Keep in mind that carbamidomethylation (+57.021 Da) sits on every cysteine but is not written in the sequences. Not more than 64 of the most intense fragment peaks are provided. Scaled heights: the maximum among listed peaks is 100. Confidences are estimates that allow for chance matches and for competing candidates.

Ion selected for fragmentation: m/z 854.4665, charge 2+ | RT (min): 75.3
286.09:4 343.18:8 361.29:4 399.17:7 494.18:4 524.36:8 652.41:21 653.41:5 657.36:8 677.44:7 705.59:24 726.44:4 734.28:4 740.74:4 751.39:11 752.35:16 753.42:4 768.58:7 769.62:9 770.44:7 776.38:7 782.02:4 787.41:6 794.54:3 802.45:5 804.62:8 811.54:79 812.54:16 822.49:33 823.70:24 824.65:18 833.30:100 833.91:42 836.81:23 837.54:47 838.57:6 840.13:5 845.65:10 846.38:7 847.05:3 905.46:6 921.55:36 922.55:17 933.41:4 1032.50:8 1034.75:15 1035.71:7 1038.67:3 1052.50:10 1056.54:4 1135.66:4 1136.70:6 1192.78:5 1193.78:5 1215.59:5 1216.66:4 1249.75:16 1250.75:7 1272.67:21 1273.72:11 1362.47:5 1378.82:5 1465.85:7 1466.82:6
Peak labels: 343.18: y3-H2O, 361.29: y3, 524.36: y4, 652.41: y5, 653.41: y5 iso1, 657.36: b7-NH3, 751.39: y6, 787.41: b8, 822.49: y7, 845.65: precursor-H2O 2+, 921.55: y8, 922.55: y8 iso1, 1034.75: y9, 1035.71: y9 iso1, 1038.67: b11-H2O, 1056.54: b11, 1135.66: y10, 1192.78: y11, 1193.78: y11 iso1, 1249.75: y12, 1250.75: y12 iso1, 1378.82: y13, 1465.85: y14, 1466.82: y14 iso1
Candidate sequences:
* (+43.01)-KASEGGTIVAVQYTIK (prob. 80%)
* K(+43.01)ASEGGTIVAVQYTIK (prob. 10%)
Protein match: Uncharacterized protein YxkC (yxkC, P94356)
Location: 78-93
Species: Bacillus subtilis
Observed mass: 1706.918 Da

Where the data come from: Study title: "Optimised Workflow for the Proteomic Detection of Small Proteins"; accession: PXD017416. organism=Bacillus subtilis subsp. subtilis str. 168. Experimental condition: strain: 168 trp+; material: cells; extract: Lys-C digest; method: LTQ Orbitrap Elite, CID. The fragmentation method was CID. Fragments were measured at unit resolution, so match them within 0.5 m/z.